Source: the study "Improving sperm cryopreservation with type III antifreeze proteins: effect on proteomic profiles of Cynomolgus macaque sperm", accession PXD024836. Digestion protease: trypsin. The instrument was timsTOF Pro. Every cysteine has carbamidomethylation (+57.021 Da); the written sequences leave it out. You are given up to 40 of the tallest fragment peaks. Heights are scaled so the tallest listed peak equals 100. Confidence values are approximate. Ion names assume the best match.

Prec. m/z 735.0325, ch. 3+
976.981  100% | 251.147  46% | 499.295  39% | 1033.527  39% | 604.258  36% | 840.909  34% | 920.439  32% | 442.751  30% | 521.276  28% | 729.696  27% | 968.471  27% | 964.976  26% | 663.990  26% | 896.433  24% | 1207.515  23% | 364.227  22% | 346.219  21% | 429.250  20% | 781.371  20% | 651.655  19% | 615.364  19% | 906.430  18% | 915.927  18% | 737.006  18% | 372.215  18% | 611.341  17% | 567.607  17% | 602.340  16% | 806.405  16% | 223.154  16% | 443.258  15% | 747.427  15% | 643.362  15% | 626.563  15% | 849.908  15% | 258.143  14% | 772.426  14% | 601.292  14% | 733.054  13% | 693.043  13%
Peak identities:
920.44	y16++
976.98	y17++ +L
651.66	y17+++
1033.53	y18++ +I
251.15	b2 +HI
364.23	b3 +L
643.36	b6 +AAH
442.75	b8++ +QI
499.30	b9++ +I
611.34	b11++ +HS
806.41	b14++ +CTE
849.91	b15++ +S
964.98	b17++ +MV
258.14	y2-NH3
968.47	y17-NH3++
346.22	b3-H2O
602.34	b11-H2O++
840.91	b15-H2O++
906.43	b16-H2O++
223.15	a2
615.36	a6
Top candidate: HILAAHQIIHSCTESMVQK
Reliability: very strong, 99%
PTMs: only the fixed ones
Molecular formula: C94H155N29O28S2
Intensity explained: 61%
Measured neutral mass: 2202.076 Da